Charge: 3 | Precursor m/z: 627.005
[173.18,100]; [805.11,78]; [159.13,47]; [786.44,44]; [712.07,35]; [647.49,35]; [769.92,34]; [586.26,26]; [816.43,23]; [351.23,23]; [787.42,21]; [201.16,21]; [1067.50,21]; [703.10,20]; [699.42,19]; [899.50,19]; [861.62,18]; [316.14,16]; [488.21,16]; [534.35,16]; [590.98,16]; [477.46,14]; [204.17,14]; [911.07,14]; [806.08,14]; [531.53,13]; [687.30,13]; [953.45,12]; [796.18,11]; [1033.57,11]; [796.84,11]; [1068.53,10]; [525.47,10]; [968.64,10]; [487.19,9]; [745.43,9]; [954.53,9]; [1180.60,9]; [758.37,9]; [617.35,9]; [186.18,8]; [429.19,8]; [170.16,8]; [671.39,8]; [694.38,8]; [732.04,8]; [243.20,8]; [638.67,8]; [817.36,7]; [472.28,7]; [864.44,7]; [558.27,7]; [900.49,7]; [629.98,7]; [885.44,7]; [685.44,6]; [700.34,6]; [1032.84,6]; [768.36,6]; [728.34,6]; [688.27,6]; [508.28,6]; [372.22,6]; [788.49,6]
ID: unassigned
Measured neutral mass: 1877.993 Da

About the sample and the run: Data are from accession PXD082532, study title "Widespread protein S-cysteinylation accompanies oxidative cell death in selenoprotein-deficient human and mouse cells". Species listed for the study: Homo sapiens and Mus musculus. Conditions of this sample: extract: in-gel tryptic digest. Proteolysis was carried out with trypsin. Measured on Orbitrap Fusion Lumos (HCD). MS2 resolution: low (0.5 m/z tolerance).